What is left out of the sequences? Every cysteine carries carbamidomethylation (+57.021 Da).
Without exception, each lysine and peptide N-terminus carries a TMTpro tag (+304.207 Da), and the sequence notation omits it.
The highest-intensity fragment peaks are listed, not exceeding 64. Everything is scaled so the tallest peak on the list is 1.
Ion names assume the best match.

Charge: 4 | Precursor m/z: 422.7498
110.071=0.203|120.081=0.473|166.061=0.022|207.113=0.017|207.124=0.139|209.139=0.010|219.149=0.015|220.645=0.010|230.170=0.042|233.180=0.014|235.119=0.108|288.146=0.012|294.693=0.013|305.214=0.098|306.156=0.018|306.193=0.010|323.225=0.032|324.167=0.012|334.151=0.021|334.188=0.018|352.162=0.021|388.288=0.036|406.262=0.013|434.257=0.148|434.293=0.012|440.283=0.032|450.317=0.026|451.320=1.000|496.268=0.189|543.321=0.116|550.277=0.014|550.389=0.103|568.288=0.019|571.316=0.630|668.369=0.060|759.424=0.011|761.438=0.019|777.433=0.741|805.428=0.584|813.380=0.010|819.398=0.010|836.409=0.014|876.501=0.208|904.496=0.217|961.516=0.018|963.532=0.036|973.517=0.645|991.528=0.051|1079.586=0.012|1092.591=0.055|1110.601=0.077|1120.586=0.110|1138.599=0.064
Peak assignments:
- y1 +K, 451.320
- y2 +V, 550.389
- b1 +E, 434.257
- b2 +H, 571.316
- b3 +P, 668.369
- b4 +H, 805.428
- b5 +V, 904.496
- b6 +S, 991.528
- b6++, 496.268
- b7 +F, 1138.599
- y1-NH3, 434.293
- b6-H2O, 973.517
- b7-H2O, 1120.586
- a1, 406.262
- a2, 543.321
- a4, 777.433
- a5, 876.501
- a6, 963.532
- a7, 1110.601
- HP-CO internal, 207.124
- HP internal, 235.119
- HVS-H2O internal, 306.156
- HVS internal, 324.167
- PHV internal, 334.188
- PHVSF internal, 568.288
- H immonium, 110.071
- F immonium, 120.081
- cleaved tag, 305.214
Peptide: EHPHVSFVK (confidence 99%)
Molecular formula: C66[13C]14H124N16[15N]4O19
Mass error: -0.1 ppm
Explained intensity: 92%
Bond coverage: 8 of 8
Source protein: Glutaredoxin-3 (Glrx3, Q9JLZ1)
Protein positions: 61-69
Protein's organism: Rattus norvegicus
Order not shown by the fragments: none

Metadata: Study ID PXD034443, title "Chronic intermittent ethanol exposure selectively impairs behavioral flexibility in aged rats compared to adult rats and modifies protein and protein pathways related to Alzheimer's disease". The sample was obtained from Rattus norvegicus. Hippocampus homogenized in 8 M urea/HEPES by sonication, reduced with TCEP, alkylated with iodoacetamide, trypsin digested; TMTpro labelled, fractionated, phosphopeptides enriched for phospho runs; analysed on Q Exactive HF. Conditions of this sample: material: hippocampus; time: young adult (8 weeks old at start); tmt mix: ethanol gavage and water gavage rats; fraction: 5. The protease here was trypsin. The peptides were measured on Q Exactive HF.